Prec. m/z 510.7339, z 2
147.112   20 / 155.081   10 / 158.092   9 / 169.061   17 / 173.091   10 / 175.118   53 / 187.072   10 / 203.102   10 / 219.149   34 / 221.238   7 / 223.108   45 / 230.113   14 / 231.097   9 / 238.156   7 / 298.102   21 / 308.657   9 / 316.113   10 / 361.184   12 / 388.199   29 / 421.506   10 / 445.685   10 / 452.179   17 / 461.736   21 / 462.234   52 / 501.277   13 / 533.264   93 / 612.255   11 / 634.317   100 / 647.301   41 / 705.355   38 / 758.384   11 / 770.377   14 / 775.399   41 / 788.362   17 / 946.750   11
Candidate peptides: {"EGEATATADR": "almost certain"}
Mods: none
Precursor error: +1.3 ppm
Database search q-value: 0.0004
Source protein: Protein AHNAK2 (AHNAK2, Q8IVF2)
Location: 614-623
Protein's organism: Homo sapiens
What each peak is:
634.32: y(6)
533.26: y(5)
175.12: y(1)
462.23: y(4)
705.36: y(7)
298.10: b(3)-18
169.06: b(2)-18
361.18: y(3)
155.08: int. AT-18
316.11: b(3)
173.09: int. AT
187.07: b(2)
308.66: y(6)-18(2+)
158.09: y(1)-17

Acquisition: Species of origin: Homo sapiens. HCT116 cells, doxorubicin 1 µM and biotin 50 µM for 24 h, RIPA lysis, streptavidin bead enrichment of biotinylated proteins, on-bead trypsin digestion, label-free LC-MS/MS on Q Exactive (HCD). Sample details: strain: HCT116; material: cells; treatment: doxorubicin and biotin; dose: doxorubicin 1 µM; biotin 50 µM; time: 24 h; medium: McCoy's 5A with dialyzed FBS; extract: streptavidin enrichment of biotinylated proteins. Proteolytic enzyme: trypsin. Instrument | Q Exactive. The peak lists were processed by MaxQuant, which moves fragments of known charge to their 1+ m/z.